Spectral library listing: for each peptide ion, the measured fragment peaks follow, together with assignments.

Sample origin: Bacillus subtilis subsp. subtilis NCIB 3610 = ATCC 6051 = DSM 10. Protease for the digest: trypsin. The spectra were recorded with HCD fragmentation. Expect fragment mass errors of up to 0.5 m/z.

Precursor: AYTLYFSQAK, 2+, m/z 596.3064
201.06 62 y2-NH3
207.11 810 a2
208.14 64
211.13 192
212.16 100
215.11 166
216.10 75
218.16 125 y2
235.06 460 b2
247.14 71
249.17 64
265.12 66
277.10 86
283.15 69
284.16 55
287.18 95
290.09 54
292.12 70
311.10 77
318.15 376 b3-H2O
324.31 53
328.17 84 y3-H2O
329.18 102 y3-NH3
336.12 367 b3
337.00 75
340.09 60
346.20 110 y3
360.16 91
363.19 68 y6-H2O^2+
378.24 82
398.13 64
403.18 176
404.17 66
431.12 149 b4-H2O
433.22 384 y4
434.14 87 y4 M+1
470.35 104 y8-H2O^2+
483.20 75
497.19 68
525.06 68
539.56 372
551.94 171
568.18 85
578.26 85
579.16 94
580.22 487 y5
581.18 115 y5 M+1
587.55 166 p-H2O^2+
594.17 58 b5-H2O
646.65 56
704.26 163
705.35 97
743.27 999 y6
744.33 200 y6 M+1
856.32 334 y7
857.28 143 y7 M+1
866.33 79
867.35 204
868.51 290
957.40 511 y8
958.45 193 y8 M+1
980.33 90
981.61 248
1078.56 63
P(correct): 0.99

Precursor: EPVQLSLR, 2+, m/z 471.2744
201.12 43
209.11 362
210.11 41
211.13 50
213.16 61
214.15 92
225.14 34
227.08 43 b2
228.11 301
229.05 54
242.19 35
243.17 41
258.15 30
271.12 49 y2-NH3
280.18 171
281.08 36
288.17 135 y2
296.15 51
299.77 226 y5-H2O^2+
308.18 46 b3-H2O
308.94 53
311.17 31
312.16 42
313.15 32
325.19 262
326.23 55
340.23 69
341.26 46
342.24 35
349.78 45
353.16 45
358.16 128 y3-NH3 or y6^2+
375.18 927 y3
376.23 98 y3 M+1
389.38 48
398.53 84
406.83 136 y7^2+
408.15 87
424.09 29
425.23 34
435.13 39
436.16 220 b4-H2O
437.12 46
443.23 114
444.68 30
453.29 143
454.25 47
462.81 108
488.22 999 y4
489.15 137 y4 M+1
549.16 40 b5-H2O
573.09 50
598.24 51
599.28 531 y5-NH3
600.26 89 y5-NH3 M+1
616.22 800 y5
617.24 164 y5 M+1
680.28 109
684.29 35
698.28 108
699.30 28
701.39 31
715.34 468 y6
716.41 89 y6 M+1
P(correct): 0.99

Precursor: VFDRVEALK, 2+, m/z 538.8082
212.06 55
219.25 215 a2
242.18 51 y2-H2O
247.12 80 b2
260.22 222 y2
286.20 39
288.17 47
294.12 40
331.22 183 y3
358.27 122 y6^2+
359.12 49
359.90 75
373.83 75
395.33 80
402.32 42
409.30 79
417.12 44
452.06 61
456.18 38
460.22 36 y4
488.18 139
489.42 192 y8^2+
500.20 38 b4-H2O
501.23 62 b4-NH3
518.19 111 b4
521.57 44
530.10 113 p-H2O^2+
541.24 37 y5-H2O
569.21 36
571.18 67
589.23 43
617.30 51 b5
619.21 262
620.46 52
647.24 46
683.27 39
684.28 48
702.22 47
715.31 55 y6
718.29 443
719.26 133
746.36 640 b6
747.37 142 b6 M+1
789.36 220 a7
790.40 51
813.37 60 y7-NH3
817.39 999 b7
818.41 287 b7 M+1
830.38 151 y7
831.35 116
832.43 53
847.31 45
902.43 496 a8
903.37 140
904.29 327
905.40 71
930.42 647 b8
931.48 264 b8 M+1
947.46 62
948.40 108
949.51 37
960.45 53 y8-NH3
977.48 199 y8
978.47 85 y8 M+1
P(correct): 0.99

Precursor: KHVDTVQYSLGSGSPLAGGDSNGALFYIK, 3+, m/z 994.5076
211.19 465
228.16 135
231.14 240
237.13 135
242.17 182 y2-H2O
249.17 180 b2-NH3
260.12 320 y2
261.09 141
266.18 250 b2
282.13 339
283.15 152
298.08 177
311.14 171
347.16 147 b3-H2O
361.09 131
365.23 217 b3
384.16 148
423.22 427 y3
424.23 256
471.18 139
480.31 163 b4
481.29 130
486.44 190 b8^2+
511.24 156
521.10 294
524.19 148
552.15 147
555.22 150
570.17 627 y4
571.17 201 y4 M+1
581.12 184 b5 or b17^3+
636.12 135
662.23 156 b6-H2O
677.97 167
680.48 510 b6
683.22 399 y5
684.35 161 y5 M+1
712.51 136
721.85 327
730.46 172 b14^2+
753.00 131
754.39 168 y6
762.06 999 y15^2+
769.84 134 b15-H2O^2+
808.31 410 b7
809.34 149 b7 M+1
811.38 156 y7
812.25 196
821.70 144
871.96 145
925.42 144 y8
953.30 143
954.35 178
971.32 289 b8
972.34 228 b8 M+1
1012.46 309 y9
1013.40 284
1040.43 183 b9-H2O
1058.56 209 b9
1059.54 207
1171.46 195 b10
1172.51 163 b10 M+1
1184.64 320 y11
1185.76 245 y11 M+1
P(correct): 0.99

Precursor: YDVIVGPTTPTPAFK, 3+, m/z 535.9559
213.09 228
215.12 401
225.23 181
226.14 194
233.07 315
238.11 191
243.26 204
249.14 193
251.12 382 a2
260.17 258
265.07 193
272.18 237
277.06 512
277.98 219
279.11 674 b2
294.22 237 y2
304.16 249
306.09 326
321.16 244
322.16 230
328.30 233
330.90 425
332.97 694
334.13 198
338.18 239
339.07 204
349.14 205
361.10 281
372.11 261
373.17 204
378.09 375 b3
379.15 187
388.07 288
390.08 303
406.13 397
407.17 544
415.17 180
423.13 553 b8^2+
435.10 294
437.12 325
462.22 999 y4
463.14 303 y4 M+1
472.02 373
486.27 304
490.23 442
491.08 514 b4
492.01 185 b4 M+1
500.03 192
508.19 353
518.13 586
519.09 668
527.11 462
540.36 179
580.13 232
597.29 435
636.99 949
660.24 850 y6
661.22 272 y6 M+1
682.30 423
730.10 219
761.32 274 y7
845.34 181 b8
942.48 257
1001.35 182
P(correct): 0.99